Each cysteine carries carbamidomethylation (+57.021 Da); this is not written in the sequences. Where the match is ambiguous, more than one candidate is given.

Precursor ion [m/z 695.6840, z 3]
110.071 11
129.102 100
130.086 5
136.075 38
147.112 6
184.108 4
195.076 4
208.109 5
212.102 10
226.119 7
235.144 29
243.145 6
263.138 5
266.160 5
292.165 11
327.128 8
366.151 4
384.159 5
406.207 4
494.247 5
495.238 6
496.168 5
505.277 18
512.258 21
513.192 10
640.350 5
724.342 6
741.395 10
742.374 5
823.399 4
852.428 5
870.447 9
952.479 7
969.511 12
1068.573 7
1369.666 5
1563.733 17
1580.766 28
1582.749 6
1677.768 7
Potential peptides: {"VYKNPNN[+0.9840]GEVVETKGGNHK": "90%"}
Monoisotopic mass: 2084.0287 Da
Error: +0.7 ppm
Intensity explained: 89%
Backbone bonds with an ion: 10 of 18
Measured neutral mass: 2084.030 Da
Residues the ladder does not order: V1-Y2, K3-N4, P5-N6, N7-E9, G15-H18
Peak annotations:
immonium H 110.071
y1-H2O 129.102
y1-NH3 130.086
immonium Y 136.075
y1 147.112
internal NP-CO 184.108
internal NP 212.102
a2 235.144
internal KN 243.145
b2 263.138
y2-H2O 266.160
internal YK 292.165
internal PNN[+0.9840] 327.128
internal GGNH 366.151
internal YKN 406.207
y5-NH3 495.238
b4 505.277
y5 512.258
internal PNN[+0.9840]GE 513.192
y6 640.350
y7 741.395
y8-H2O 852.428
y8 870.447
y9-NH3 952.479
y9 969.511
y10 1068.573
y13 1369.666
y15-NH3 1563.733
y15 1580.766
y16-NH3 1677.768

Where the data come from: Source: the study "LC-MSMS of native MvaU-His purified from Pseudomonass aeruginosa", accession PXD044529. Sample origin: Pseudomonas aeruginosa PAO1. Phosphorylation sites of chromosomally His-tagged MvaU were determined in Pseudomonas aeruginosa MPAO1 overexpressing components of the KKP prophage module. The question is how the kinases PfkA and PfkB and the phosphatase PfpC change MvaU phosphorylation. Recorded for this sample: strain: MPAO1 mvaU-His; material: purified MvaU-His protein (gel band). Proteolysis: trypsin. Data were collected on Q Exactive.